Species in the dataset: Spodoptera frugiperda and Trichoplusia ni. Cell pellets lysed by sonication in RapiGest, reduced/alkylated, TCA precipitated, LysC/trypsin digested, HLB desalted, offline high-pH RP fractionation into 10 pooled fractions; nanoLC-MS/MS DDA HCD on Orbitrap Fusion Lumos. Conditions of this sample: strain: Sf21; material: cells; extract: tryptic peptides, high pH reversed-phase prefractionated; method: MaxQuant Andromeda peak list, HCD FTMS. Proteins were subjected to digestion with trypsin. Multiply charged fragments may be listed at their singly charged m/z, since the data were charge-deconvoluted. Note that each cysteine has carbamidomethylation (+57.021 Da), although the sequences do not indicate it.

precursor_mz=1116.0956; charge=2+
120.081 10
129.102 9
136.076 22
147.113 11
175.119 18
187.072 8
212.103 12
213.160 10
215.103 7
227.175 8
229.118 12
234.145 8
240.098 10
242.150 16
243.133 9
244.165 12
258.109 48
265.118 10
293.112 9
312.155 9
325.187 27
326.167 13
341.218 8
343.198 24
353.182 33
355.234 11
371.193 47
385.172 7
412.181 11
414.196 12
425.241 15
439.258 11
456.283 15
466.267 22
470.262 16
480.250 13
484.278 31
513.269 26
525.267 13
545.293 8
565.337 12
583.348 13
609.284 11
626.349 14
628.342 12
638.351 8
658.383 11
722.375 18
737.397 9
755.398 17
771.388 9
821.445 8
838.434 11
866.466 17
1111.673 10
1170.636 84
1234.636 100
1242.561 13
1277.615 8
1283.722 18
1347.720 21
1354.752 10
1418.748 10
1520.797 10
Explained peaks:
129.102: y1-H2O
147.113: y1
187.072: b2
213.160: int(LV)
227.175: int(IL)
229.118: int(VE)
234.145: y2
240.098: b3-H2O
242.150: int(GAI)
243.133: int(LE)
258.109: b3
341.218: int(QVL)
343.198: a4
353.182: b4-H2O
355.234: int(GAIL)
371.193: b4
414.196: int(PSTQ)
456.283: a5
466.267: b5-H2O
470.262: int(QVLE)
480.250: y4
484.278: b5
513.269: int(PSTQV)
545.293: y5-CH4SO
565.337: b6-H2O
583.348: b6
626.349: int(PSTQVL)
722.375: y6
821.445: y7
866.466: b9-H2O
1170.636: y11-CH4SO
1234.636: y11
1283.722: y12-CH4SO
1347.720: y12
1354.752: y13-CH4SO
1418.748: y13
Candidates, best first:
1. EGAILVETALPSTQVLEM(ox)VSK - 0.99
Monoisotopic mass: 2230.1767 Da
Precursor error: -0.0 ppm
Share of listed intensity explained: 69%
Observed mass: 2230.177 Da